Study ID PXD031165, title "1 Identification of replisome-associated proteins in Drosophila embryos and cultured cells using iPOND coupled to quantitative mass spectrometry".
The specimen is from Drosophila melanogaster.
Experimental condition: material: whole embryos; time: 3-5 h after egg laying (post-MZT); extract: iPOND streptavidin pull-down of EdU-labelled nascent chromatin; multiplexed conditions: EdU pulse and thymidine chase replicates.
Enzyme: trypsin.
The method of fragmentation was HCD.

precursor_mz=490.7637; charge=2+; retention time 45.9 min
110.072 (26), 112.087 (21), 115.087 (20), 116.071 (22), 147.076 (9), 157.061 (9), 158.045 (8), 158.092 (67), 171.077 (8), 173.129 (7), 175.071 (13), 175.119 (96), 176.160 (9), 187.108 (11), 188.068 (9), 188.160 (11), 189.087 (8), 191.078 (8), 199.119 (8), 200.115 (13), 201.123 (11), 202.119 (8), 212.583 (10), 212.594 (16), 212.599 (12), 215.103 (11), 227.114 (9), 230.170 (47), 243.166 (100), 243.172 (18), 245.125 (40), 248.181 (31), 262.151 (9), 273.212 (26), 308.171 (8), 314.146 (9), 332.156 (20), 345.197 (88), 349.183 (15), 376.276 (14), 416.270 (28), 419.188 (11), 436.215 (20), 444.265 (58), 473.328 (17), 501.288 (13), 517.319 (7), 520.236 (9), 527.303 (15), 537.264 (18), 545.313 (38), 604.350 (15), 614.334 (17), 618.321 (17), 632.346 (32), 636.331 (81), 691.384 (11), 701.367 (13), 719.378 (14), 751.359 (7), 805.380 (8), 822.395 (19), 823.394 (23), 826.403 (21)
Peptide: (+229.16)-DVTSSSR
Probability: 0.99
Modifications: a TMT 6/10/11-plex tag on the N-terminus
Formula: C36[13C]4H70N11[15N]O16
Precursor mass error: -0.9 ppm
Share of listed intensity explained: 62%
Bonds covered: 6 of 6
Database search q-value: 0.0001
Fragment ions:
y1+	175.119
b1+	345.197
y6+	636.331
y1-NH3+	158.092
b2+	444.265
tag ion	230.170
y2-NH3+	245.125
b3+	545.313
b4+	632.346
a2+	416.270
R-NH3 immonium	112.087
y3-NH3+	332.156
y4+	436.215
y5+	537.264
b4-H2O+	614.334
y6-H2O+	618.321
b3-H2O+	527.303
y3+	349.183
a4+	604.350
b5+	719.378
internal SS	175.071
b5-H2O+	701.367
internal VT	201.123
a5+	691.384
y4-NH3+	419.188
y5-NH3+	520.236
internal SS-H2O	157.061
y2+	262.151
internal SS-CO	147.076
internal TS	189.087
internal TS-H2O	171.077
internal VT-CO	173.129
a3+	517.319